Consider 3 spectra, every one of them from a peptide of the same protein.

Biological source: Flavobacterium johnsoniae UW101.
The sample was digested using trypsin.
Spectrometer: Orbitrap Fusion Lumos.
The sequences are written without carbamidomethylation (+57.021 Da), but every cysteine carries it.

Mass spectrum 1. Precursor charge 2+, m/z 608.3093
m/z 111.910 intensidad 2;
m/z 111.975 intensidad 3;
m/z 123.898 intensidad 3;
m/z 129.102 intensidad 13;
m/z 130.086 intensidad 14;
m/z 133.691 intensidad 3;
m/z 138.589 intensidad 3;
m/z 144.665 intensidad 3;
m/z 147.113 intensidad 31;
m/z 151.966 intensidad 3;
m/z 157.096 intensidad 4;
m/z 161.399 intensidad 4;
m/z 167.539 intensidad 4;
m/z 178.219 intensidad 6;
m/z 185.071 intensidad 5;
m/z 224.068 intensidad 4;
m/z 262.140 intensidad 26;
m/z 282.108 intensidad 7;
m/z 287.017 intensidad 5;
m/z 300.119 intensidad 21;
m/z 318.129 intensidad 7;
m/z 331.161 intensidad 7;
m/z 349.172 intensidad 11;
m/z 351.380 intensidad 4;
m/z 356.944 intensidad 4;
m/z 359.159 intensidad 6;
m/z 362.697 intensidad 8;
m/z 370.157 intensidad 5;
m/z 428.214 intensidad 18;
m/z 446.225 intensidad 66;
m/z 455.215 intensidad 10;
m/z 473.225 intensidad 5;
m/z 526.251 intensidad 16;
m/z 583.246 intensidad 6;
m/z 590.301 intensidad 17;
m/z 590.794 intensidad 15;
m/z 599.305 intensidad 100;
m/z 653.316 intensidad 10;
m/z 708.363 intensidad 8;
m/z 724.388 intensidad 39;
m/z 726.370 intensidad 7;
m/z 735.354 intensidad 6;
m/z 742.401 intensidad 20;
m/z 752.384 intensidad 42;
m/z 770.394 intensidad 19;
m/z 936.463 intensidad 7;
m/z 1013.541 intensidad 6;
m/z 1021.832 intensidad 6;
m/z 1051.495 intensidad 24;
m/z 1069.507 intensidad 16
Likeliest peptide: W(+15.99)NRPTVPSDK
Certainty: 0.90
Not ruled out: n/a
Annotation: y1-H2O at 129.102 | y1-NH3 at 130.086 | y1 at 147.113 | y2 at 262.140 | internal-PSD-H2O at 282.108 | internal-PSD at 300.119 | y3-H2O at 331.161 | y3 at 349.172 | y4-H2O at 428.214 | y4 at 446.225 | b3-H2O at 455.215 | b3 at 473.225 | b9-H2O²⁺ at 526.251 | p-H2O²⁺ at 599.305 | b5-H2O at 653.316 | y7-NH3 at 726.370 | a6 at 742.401 | b6-H2O at 752.384 | b6 at 770.394 | b8-H2O at 936.463 | y9 at 1013.541 | b9-H2O at 1051.495 | b9 at 1069.507

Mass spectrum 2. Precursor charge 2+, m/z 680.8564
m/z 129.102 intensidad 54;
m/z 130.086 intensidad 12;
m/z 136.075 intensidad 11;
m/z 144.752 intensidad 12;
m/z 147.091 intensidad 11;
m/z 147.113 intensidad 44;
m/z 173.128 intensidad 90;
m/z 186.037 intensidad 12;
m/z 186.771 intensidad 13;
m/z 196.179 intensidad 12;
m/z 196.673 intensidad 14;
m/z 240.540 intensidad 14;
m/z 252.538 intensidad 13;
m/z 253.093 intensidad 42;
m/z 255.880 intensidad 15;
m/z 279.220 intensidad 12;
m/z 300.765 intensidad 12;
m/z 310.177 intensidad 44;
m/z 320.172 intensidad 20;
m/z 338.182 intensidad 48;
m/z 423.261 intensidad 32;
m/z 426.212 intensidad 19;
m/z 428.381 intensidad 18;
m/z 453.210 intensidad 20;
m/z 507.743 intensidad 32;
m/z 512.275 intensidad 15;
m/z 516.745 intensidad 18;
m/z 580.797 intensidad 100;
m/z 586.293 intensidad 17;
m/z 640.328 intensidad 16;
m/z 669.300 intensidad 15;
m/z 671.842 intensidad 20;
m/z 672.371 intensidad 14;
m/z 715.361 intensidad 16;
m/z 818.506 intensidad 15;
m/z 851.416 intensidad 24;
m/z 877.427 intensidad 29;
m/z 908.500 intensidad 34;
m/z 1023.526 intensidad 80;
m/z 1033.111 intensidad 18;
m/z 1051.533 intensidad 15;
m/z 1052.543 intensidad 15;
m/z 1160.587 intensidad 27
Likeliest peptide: TVHN(+0.98)GKYHLYK
Certainty: 0.99
Not ruled out: n/a
Annotation: y1-H2O at 129.102 | y1-NH3 at 130.086 | immonium Y at 136.075 | y1 at 147.113 | a2 at 173.128 | internal-HN(+0.98) at 253.093 | y2 at 310.177 | b3-H2O at 320.172 | b3 at 338.182 | y3 at 423.261 | b4 at 453.210 | y9²⁺ at 580.797 | y7 at 908.500 | y8 at 1023.526 | b9 at 1051.533 | b9 13C at 1052.543 | y9 at 1160.587

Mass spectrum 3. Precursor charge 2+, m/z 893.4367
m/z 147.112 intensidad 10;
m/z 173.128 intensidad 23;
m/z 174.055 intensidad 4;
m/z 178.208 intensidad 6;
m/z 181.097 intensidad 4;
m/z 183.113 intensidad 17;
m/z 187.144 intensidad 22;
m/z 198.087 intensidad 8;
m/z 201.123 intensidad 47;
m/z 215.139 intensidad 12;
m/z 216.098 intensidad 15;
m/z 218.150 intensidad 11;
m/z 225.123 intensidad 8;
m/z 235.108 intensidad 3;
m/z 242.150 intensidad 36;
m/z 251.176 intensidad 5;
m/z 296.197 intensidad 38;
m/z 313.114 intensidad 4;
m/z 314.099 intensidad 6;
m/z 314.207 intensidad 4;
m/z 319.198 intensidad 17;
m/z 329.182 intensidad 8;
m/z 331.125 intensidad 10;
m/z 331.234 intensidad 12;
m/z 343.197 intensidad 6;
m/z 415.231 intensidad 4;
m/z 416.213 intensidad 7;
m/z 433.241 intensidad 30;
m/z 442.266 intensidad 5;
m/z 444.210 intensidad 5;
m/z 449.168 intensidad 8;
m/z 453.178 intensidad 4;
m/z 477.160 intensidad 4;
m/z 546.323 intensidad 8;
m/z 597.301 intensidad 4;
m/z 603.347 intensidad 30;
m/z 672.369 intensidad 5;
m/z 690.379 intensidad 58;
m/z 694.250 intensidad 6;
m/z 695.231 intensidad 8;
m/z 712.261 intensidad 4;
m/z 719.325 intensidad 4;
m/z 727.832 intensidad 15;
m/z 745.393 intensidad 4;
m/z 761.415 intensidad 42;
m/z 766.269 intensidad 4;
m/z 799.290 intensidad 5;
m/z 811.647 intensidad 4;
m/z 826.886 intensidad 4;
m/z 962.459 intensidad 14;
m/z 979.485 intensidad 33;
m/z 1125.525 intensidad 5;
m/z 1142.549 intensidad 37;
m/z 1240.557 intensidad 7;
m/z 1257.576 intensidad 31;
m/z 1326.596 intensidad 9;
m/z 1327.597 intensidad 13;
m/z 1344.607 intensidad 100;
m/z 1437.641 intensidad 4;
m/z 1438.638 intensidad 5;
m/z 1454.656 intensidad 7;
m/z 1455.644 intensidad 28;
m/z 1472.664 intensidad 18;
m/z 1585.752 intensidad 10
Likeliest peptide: VTIQSDYW(+31.99)ASGLNTAK
Certainty: 0.90
Not ruled out: n/a
Annotation: y1 at 147.112 | a2 at 173.128 | b2-H2O at 183.113 | internal-TI-CO at 187.144 | internal-QS-H2O at 198.087 | b2 at 201.123 | internal-TI at 215.139 | internal-QS at 216.098 | y2 at 218.150 | internal-IQ at 242.150 | b3-H2O at 296.197 | internal-QSD-H2O at 313.114 | b3 at 314.207 | y3 at 319.198 | internal-IQS at 329.182 | internal-QSD at 331.125 | internal-TIQ at 343.197 | y4-H2O at 415.231 | y4-NH3 at 416.213 | y4 at 433.241 | b4 at 442.266 | internal-IQSD at 444.210 | internal-YW(+31.99)A at 453.178 | y5 at 546.323 | y6 at 603.347 | y7-H2O at 672.369 | y7 at 690.379 | y13-H2O²⁺ at 727.832 | y8 at 761.415 | y9-NH3 at 962.459 | y9 at 979.485 | y10-NH3 at 1125.525 | y10 at 1142.549 | b11 at 1240.557 | y11 at 1257.576 | y12-H2O at 1326.596 | y12-H2O 13C at 1327.597 | y12 at 1344.607 | y13-H2O at 1454.656 | y13-NH3 at 1455.644 | y13 at 1472.664 | y14 at 1585.752

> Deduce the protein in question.
VWFA domain-containing protein (Fjoh_2058, A5FI82).